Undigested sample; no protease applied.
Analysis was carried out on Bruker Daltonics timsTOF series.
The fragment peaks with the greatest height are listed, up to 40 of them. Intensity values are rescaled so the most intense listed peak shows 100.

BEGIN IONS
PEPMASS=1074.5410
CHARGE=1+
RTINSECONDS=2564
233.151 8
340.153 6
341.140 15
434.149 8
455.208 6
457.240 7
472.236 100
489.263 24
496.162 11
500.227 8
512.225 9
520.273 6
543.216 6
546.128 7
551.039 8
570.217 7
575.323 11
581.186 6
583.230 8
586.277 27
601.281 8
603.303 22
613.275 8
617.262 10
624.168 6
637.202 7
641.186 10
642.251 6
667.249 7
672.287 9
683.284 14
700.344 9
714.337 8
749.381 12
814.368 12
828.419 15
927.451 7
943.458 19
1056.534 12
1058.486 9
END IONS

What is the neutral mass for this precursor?
Taking the proton mass 1.00728 off the m/z and then multiplying by 1 gives 1073.534 Da.

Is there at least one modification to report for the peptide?
No, there is none to report.

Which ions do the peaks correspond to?
y4 472.236
y5 +N 586.277
y7 +ID 814.368
y8 +I 927.451
b4 489.263
b5 +N 603.303
b6 +P 700.344
b7 +Q 828.419
b8 +D 943.458
y4-NH3 455.208
y6-H2O 683.284
precursor-H2O 1056.534
internal NPQ 340.153
internal PQD 341.140

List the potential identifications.
FIIDNPQDL
Confidence: 0.99
Competing matches: n/a

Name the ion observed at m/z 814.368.
The ion y7 accounts for m/z 814.368: the last 7 residues (IDNPQDL), charge 1+.